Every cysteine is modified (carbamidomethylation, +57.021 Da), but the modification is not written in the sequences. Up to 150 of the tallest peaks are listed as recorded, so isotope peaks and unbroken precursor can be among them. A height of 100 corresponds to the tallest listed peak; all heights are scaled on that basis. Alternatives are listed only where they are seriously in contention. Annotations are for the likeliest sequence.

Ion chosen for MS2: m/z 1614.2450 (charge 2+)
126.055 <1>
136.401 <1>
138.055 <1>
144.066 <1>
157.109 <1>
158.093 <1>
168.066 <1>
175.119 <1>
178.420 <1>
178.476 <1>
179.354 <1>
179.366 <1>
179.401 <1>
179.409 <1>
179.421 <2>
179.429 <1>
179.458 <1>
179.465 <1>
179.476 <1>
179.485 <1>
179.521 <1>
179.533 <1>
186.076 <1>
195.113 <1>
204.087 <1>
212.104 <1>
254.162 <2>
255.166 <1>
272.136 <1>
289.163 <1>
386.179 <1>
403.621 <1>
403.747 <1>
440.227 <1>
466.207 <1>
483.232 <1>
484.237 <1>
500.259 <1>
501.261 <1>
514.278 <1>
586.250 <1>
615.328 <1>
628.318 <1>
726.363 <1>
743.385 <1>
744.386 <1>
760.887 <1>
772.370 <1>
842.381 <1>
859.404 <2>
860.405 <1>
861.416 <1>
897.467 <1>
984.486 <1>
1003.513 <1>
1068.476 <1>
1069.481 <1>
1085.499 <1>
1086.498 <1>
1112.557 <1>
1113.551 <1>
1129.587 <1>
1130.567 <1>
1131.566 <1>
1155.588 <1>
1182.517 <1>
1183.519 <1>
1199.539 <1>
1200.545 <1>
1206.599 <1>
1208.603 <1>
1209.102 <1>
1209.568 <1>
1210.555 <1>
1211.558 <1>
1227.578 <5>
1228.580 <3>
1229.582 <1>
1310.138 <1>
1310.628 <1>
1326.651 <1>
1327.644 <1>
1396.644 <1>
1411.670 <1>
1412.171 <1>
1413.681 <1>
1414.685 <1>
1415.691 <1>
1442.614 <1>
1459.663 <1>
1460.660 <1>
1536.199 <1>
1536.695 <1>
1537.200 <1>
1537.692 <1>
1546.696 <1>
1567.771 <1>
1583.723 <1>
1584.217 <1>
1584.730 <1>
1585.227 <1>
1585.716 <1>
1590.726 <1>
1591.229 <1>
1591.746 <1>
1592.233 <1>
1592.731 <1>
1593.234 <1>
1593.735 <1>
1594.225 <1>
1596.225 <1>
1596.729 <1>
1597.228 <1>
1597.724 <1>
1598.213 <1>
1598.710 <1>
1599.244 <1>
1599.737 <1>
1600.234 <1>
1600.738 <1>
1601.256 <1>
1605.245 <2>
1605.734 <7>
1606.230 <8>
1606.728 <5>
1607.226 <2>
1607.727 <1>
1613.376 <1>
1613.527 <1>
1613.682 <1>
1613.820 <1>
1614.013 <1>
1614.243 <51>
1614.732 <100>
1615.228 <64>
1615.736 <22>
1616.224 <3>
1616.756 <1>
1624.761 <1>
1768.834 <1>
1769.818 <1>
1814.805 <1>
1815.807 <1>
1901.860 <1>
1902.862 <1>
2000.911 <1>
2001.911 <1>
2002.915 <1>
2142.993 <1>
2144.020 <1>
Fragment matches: [(175.119, "y_1 +R"), (289.163, "y_2 +N"), (500.259, "y_4 +PN"), (628.318, "y_5 +Q"), (772.370, "y_7 +GS"), (859.404, "y_8 +S"), (1085.499, "y_10 +PE"), (1199.539, "y_11 +N"), (1459.663, "y_13 +PY"), (1546.696, "y_14 +S"), (1814.805, "y_18"), (1901.860, "y_19 +S"), (2000.911, "y_20 +V"), (1536.199, "y_30²⁺"), (254.162, "b_2 +RP"), (514.278, "b_4 +PY"), (615.328, "b_5 +T"), (743.385, "b_6 +Q"), (897.467, "b_8 +PG"), (984.486, "b_9 +S"), (1112.557, "b_10 +Q"), (1227.578, "b_11 +D"), (1326.651, "b_12 +V"), (1413.681, "b_13 +S"), (1567.771, "b_15 +PG"), (1624.761, "b_16 +G"), (1768.834, "b_18 +GS"), (2142.993, "b_21 +PYN"), (157.109, "y_1-H2O"), (158.093, "y_1-NH3"), (272.136, "y_2-NH3"), (386.179, "y_3-NH3"), (483.232, "y_4-NH3"), (842.381, "y_8-NH3"), (1068.476, "y_10-NH3"), (1182.517, "y_11-NH3"), (726.363, "b_6-NH3"), (1209.568, "b_11-H2O"), (1210.555, "b_11-NH3"), (1396.644, "b_13-NH3"), (1605.245, "precursor-H2O²⁺"), (1605.734, "precursor-NH3²⁺"), (1614.243, "precursor²⁺"), (195.113, "int(PP)"), (212.104, "int(NP)"), (586.250, "int(PESGSQ)"), (255.166, "b_2 13C"), (484.237, "y_4-NH3 13C"), (501.261, "y_4 13C"), (744.386, "b_6 13C"), (860.405, "y_8 13C"), (861.416, "y_8 13C2"), (1069.481, "y_10-NH3 13C"), (1086.498, "y_10 13C"), (1183.519, "y_11-NH3 13C"), (1200.545, "y_11 13C"), (1211.558, "b_11-NH3 13C"), (1228.580, "b_11 13C"), (1229.582, "b_11 13C2"), (1327.644, "b_12 13C"), (1414.685, "b_13 13C"), (1415.691, "b_13 13C2"), (1460.660, "y_13 13C"), (1536.695, "y_30²⁺ 13C"), (1537.200, "y_30²⁺ 13C2"), (1537.692, "y_30²⁺ 13C3"), (1606.230, "precursor-NH3²⁺ 13C"), (1606.728, "precursor-NH3²⁺ 13C2"), (1607.226, "precursor-NH3²⁺ 13C3"), (1614.732, "precursor²⁺ 13C"), (1615.228, "precursor²⁺ 13C2"), (1615.736, "precursor²⁺ 13C3"), (1815.807, "y_18 13C"), (1902.862, "y_19 13C"), (2001.911, "y_20 13C"), (2002.915, "y_20 13C2")]
Peptide call: RPPYTQPGSQDVSPGGGSPYNPESGSQPNNR, probability 99%
PTMs: none
Elemental formula: C135H203N43O50
Intensity explained: 91%
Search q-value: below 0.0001
Observed mass: 3226.475 Da
Residues whose order the peaks leave open: P3-Y4, P7-G8, P14-G15, P19-Y20, P22-E23, G25-S26, P28-N29

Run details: Species: Bombyx mori. The sample: extract: HILIC glycopeptide enrichment, trypsin in-solution digest. The digesting enzyme was trypsin. Fragmentation was carried out by HCD, with Q Exactive HF as the instrument.